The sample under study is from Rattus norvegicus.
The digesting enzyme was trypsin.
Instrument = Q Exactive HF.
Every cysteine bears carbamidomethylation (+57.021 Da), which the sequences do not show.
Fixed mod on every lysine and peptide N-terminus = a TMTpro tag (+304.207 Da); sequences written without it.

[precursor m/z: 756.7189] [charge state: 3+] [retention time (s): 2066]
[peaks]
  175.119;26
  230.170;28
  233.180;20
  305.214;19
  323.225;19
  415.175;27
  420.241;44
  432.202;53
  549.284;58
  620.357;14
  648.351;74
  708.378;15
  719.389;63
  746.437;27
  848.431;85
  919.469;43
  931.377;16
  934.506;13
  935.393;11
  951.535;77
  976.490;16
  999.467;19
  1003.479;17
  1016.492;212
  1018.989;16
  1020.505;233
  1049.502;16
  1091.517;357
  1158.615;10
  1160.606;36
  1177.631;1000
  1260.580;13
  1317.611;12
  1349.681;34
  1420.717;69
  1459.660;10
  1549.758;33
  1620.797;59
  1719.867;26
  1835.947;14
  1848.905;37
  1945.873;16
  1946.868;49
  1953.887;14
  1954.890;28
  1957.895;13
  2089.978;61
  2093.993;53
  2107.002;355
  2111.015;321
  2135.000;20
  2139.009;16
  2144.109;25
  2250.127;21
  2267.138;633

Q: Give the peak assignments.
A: y1 (175.119); y3 (432.202); y5 (951.535); y7 (1177.631); y9 (1349.681); y10 (1420.717); y11 (1549.758); y12 (1620.797); y13 (1719.867); y14 (1848.905); b1 (420.241); b2 (549.284); b3 (648.351); b4 (719.389); b5 (848.431); b6 (919.469); b7 (976.490); b8 (1091.517); b10 (1317.611); y3-NH3 (415.175); y5-NH3 (934.506); y7-NH3 (1160.606); a3 (620.357); internal PESK (746.437); tag ion (305.214)

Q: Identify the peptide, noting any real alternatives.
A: DEVAEAGDPESKPCR (0.99)

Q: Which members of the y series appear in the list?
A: y1, y3, y5, y7, y9, y10, y11, y12, y13 and y14.

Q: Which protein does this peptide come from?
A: Huntingtin (Htt, P51111), residues 622 to 636.